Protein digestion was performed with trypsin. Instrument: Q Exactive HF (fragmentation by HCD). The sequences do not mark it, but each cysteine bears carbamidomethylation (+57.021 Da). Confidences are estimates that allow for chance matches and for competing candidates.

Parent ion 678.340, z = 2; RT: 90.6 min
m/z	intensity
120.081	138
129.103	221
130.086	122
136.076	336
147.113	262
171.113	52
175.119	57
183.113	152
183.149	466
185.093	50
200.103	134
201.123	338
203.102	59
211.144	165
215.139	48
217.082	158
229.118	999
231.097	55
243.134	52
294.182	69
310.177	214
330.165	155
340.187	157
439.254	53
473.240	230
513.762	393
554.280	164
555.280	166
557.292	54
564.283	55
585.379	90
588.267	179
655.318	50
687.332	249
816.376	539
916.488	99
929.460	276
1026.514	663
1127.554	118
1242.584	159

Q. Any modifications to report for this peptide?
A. No, nothing to report.

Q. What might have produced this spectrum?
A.
1. IDTPIEVDYYK (near certain, 99%)

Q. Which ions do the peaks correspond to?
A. 229.118 [b2+], 1026.514 [y8+], 816.376 [y6+], 183.149 [internal PI-CO], 513.762 [y8++], 201.123 [a2+], 136.076 [immonium Y], 929.460 [y7+], 147.113 [y1+], 687.332 [y5+], 473.240 [y3+], 129.103 [y1-H2O+], 310.177 [y2+], 588.267 [y4+], 555.280 [y9-H2O++], 211.144 [internal PI], 554.280 [internal PIEVD], 1242.584 [y10+], 217.082 [internal DT], 340.187 [internal PIE], 330.165 [b3+], 130.086 [y1-NH3+], 1127.554 [y9+], 564.283 [y9++], 439.254 [internal PIEV], 243.134 [internal IE], 215.139 [internal IE-CO]

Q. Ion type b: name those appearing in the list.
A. b2 and b3.

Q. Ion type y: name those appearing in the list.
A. y1, y2, y3, y4, y5, y6, y7, y8, y9 and y10.